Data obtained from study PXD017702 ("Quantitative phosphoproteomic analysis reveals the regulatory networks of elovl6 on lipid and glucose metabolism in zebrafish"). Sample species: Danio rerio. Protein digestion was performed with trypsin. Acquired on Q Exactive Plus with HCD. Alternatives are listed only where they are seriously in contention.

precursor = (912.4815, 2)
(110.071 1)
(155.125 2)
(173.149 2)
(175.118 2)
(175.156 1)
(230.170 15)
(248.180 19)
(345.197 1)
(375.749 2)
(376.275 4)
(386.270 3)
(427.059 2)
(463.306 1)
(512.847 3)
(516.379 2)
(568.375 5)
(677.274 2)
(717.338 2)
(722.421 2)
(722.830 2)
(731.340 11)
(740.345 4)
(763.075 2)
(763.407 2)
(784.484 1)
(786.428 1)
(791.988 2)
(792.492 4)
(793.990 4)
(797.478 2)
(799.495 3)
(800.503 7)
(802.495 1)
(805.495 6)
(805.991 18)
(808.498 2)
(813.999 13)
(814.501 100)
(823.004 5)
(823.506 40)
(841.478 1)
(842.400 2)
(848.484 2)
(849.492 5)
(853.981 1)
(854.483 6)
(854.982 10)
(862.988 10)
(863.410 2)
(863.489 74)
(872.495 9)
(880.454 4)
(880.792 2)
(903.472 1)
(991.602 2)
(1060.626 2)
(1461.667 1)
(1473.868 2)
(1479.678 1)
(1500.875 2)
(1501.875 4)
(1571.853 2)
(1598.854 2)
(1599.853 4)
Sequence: [TMT6plex]-RLS[Phospho]S[Phospho]LRASTSK[TMT6plex] [very strong]
Calculated mass: 1822.9473 Da; Share of listed intensity explained: 24%; Source protein: 40S ribosomal protein S6 (rps6, Q6DHL6); Neutral mass: 1822.948 Da; Residues the ladder does not order: L2-S4, L5-R6, A7-T9
Fragment matches:
(110.071 1) none
(155.125 2) none
(173.149 2) none
(175.118 2) none
(175.156 1) none
(230.170 15) cleaved tag
(248.180 19) none
(345.197 1) none
(375.749 2) none
(376.275 4) y1
(386.270 3) b1
(427.059 2) none
(463.306 1) y2
(512.847 3) none
(516.379 2) none
(568.375 5) b3-H3PO4
(677.274 2) none
(717.338 2) none
(722.421 2) y5
(722.830 2) none
(731.340 11) none
(740.345 4) none
(763.075 2) none
(763.407 2) none
(784.484 1) none
(786.428 1) none
(791.988 2) none
(792.492 4) none
(793.990 4) none
(797.478 2) none
(799.495 3) none
(800.503 7) none
(802.495 1) none
(805.495 6) none
(805.991 18) none
(808.498 2) none
(813.999 13) none
(814.501 100) none
(823.004 5) none
(823.506 40) none
(841.478 1) none
(842.400 2) none
(848.484 2) none
(849.492 5) none
(853.981 1) none
(854.483 6) none
(854.982 10) none
(862.988 10) none
(863.410 2) none
(863.489 74) parent-H3PO4++
(872.495 9) none
(880.454 4) none
(880.792 2) none
(903.472 1) parent-H2O++
(991.602 2) y7
(1060.626 2) y8-H3PO4
(1461.667 1) none
(1473.868 2) none
(1479.678 1) none
(1500.875 2) none
(1501.875 4) none
(1571.853 2) none
(1598.854 2) none
(1599.853 4) none